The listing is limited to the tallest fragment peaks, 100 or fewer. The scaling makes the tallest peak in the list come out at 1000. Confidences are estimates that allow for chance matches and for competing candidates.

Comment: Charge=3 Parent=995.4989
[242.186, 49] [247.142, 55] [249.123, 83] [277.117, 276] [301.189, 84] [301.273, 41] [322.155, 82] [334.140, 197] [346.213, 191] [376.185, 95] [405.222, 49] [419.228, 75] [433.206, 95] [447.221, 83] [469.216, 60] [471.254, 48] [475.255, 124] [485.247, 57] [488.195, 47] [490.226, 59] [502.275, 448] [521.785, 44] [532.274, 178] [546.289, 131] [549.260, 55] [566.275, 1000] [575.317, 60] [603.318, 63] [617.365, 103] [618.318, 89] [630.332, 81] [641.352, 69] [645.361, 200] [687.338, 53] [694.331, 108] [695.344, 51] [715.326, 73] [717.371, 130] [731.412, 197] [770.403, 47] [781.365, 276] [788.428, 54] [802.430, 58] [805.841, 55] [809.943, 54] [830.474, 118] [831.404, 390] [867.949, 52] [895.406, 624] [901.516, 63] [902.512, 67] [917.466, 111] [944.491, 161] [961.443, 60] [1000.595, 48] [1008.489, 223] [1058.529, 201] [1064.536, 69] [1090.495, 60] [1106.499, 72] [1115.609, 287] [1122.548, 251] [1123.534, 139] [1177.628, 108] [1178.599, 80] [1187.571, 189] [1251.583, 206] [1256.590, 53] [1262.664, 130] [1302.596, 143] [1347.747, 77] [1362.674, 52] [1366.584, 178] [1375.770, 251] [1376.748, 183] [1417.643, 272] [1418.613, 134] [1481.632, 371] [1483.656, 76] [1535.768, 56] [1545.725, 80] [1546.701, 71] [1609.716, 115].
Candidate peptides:
1. VVFEGLKGGLDFLKDDENINSQPFM[+15.9949]R | 0.99
Mods: oxidation on M25
Formula: C133H206N34O42S
Theoretical neutral mass: 2983.4750 Da
Precursor error: -0.0 ppm
Intensity explained: 68%
Bond coverage: 21 of 25
Precursor neutral mass: 2983.475 Da
Order not fixed by the main ion series: V1-F3, G9-L10, M25-R26
Peak labels:
242.186	int(LK)
247.142	int(VF)
249.123	int(FE-CO)
277.117	int(FE)
322.155	y2
334.140	int(FEG)
346.213	b3
376.185	int(VFE)
405.222	y3-CH4SO
433.206	int(VFEG)
447.221	int(FEGL)
469.216	y3
475.255	b4
488.195	int(KDDE)
502.275	y4-CH4SO
532.274	b5
566.275	y4
617.365	a6
630.332	y5-CH4SO
645.361	b6
694.331	y5
717.371	y6-CH4SO
781.365	y6
809.943	b15 2+
830.474	b8
831.404	y7-CH4SO
895.406	y7
944.491	y8-CH4SO
1000.595	b10
1008.489	y8
1106.499	y19 2+
1115.609	b11
1122.548	y9
1187.571	y10-CH4SO
1251.583	y10
1262.664	b12
1366.584	y11
1375.770	b13
1481.632	y12
1545.725	y13-CH4SO
1609.716	y13

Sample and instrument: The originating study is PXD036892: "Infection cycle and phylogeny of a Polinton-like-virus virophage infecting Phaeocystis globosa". Experimental condition: method: Q Exactive HF. Proteins were subjected to digestion with trypsin. The spectra were recorded with HCD fragmentation.